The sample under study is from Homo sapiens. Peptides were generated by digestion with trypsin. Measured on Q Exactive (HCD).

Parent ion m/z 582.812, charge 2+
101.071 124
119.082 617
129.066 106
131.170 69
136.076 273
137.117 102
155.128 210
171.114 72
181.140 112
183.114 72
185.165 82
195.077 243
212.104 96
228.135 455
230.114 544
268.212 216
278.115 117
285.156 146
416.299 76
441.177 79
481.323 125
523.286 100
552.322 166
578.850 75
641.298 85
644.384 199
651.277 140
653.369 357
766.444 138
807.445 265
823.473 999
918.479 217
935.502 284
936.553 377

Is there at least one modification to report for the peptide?
Yes. Modification(s): a heavy SILAC label on K9.

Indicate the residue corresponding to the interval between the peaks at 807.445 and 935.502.
It works out to 128.057, which fits glutamine (Q) (residue mass 128.059).

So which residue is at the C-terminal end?
It is lysine (K).

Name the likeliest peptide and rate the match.
TQQYYNVLK(+8.01)
Confidence: 99%

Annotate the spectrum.
101.071 imm. Q | 136.076 imm. Y | 137.117 y1-H2O | 155.128 y1 | 212.104 b2-H2O | 230.114 b2 | 268.212 y2 | 441.177 internal YYN | 481.323 y4 | 644.384 y5 | 807.445 y6 | 918.479 y7-NH3 | 935.502 y7